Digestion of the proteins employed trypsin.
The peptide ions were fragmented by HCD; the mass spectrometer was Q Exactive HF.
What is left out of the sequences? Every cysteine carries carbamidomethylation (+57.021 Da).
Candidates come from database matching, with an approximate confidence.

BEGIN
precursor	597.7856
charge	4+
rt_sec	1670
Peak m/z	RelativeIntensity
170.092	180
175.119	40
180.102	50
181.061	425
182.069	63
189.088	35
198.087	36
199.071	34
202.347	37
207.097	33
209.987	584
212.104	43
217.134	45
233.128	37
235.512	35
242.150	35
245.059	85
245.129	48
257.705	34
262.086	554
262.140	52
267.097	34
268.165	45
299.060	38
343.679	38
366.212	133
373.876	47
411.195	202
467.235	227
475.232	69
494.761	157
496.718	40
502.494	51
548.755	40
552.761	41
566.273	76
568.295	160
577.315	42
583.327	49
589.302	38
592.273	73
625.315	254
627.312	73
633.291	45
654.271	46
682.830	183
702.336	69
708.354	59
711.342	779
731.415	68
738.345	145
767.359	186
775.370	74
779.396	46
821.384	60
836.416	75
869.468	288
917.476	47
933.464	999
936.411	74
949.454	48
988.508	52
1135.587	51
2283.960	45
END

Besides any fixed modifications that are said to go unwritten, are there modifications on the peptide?
Affirmative: deamidation on N10.

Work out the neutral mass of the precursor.
Neutral mass = 4 × (m/z − 1.00728) = 2387.113 Da.

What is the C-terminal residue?
K (lysine).

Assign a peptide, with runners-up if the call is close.
#1 FPYTTQTQGN[+0.9840]NFAADQRGKDK: 95%

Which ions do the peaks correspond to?
217.134 = a2, 245.129 = b2, 262.140 = y2, 366.212 = y6^2, 494.761 = y9^2, 568.295 = y10^2, 592.273 = b5-H2O, 625.315 = y11^2, 682.830 = y12^2, 702.336 = y13-H2O^2, 711.342 = y13^2, 731.415 = y6, 738.345 = b6, 775.370 = y14^2, 821.384 = b7-H2O, 917.476 = y8, 988.508 = y9, 1135.587 = y10

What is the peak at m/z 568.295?
The peak at m/z 568.295 belongs to y10^2, i.e. the last 10 residues (FAADQRGKDK), charge 2+.

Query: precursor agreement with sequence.
The theoretical m/z is 597.7858, which gives an error of -0.4 ppm.

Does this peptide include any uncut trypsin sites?
Total missed: 2 (after R17 and K19).

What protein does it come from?
C-phycocyanin alpha subunit (cpcA, Q54715), residues 63 to 83.